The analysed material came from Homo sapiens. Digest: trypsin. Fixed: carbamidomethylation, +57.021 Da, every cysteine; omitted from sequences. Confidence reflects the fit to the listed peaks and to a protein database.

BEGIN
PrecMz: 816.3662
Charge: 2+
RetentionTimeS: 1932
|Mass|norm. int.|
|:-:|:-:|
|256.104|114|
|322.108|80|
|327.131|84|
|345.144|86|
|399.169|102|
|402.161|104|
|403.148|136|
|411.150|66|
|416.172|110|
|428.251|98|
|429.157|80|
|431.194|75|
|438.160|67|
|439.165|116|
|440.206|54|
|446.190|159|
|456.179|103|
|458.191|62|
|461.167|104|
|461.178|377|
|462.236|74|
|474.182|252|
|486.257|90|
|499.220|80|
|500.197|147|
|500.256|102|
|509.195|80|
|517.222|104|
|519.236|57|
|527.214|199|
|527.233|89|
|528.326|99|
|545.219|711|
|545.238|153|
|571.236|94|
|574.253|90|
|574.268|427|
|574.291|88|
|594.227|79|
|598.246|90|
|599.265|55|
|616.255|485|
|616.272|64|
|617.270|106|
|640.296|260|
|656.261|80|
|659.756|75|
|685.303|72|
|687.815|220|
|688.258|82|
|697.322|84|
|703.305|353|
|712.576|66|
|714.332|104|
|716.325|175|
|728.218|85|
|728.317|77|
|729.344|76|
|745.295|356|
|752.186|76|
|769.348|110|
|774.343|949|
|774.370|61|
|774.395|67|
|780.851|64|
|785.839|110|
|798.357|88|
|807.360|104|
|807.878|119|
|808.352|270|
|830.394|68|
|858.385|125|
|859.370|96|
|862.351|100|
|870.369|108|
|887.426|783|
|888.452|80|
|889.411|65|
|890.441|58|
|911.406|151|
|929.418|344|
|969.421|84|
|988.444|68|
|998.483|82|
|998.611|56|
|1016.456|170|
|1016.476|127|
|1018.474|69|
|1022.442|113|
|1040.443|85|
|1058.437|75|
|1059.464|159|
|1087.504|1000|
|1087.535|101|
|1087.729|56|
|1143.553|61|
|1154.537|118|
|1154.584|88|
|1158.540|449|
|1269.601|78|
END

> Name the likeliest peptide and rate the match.
AEGSEAAELAEIY(ph)AK (99%)

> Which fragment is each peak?
1087.504 y9
774.343 y6
887.426 y7
545.219 b6
616.255 b7
1158.540 y10
574.268 y4
461.178 y3
745.295 b8
703.305 y5
929.418 b10
474.182 b5
687.815 y12²⁺
527.214 b6-H2O
716.325 y13²⁺
446.190 a5
911.406 b10-H2O
403.148 internal EGSE
1016.476 y8
858.385 b9
517.222 a6
807.360 parent-H2O²⁺
456.179 b5-H2O
598.246 b7-H2O
345.144 b4
1040.443 b11-H2O
327.131 b4-H2O
685.303 y5-H2O
780.851 y14²⁺

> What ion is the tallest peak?
m/z 1087.504 = y9; the last 9 residues (AELAEIYAK), charge 1+.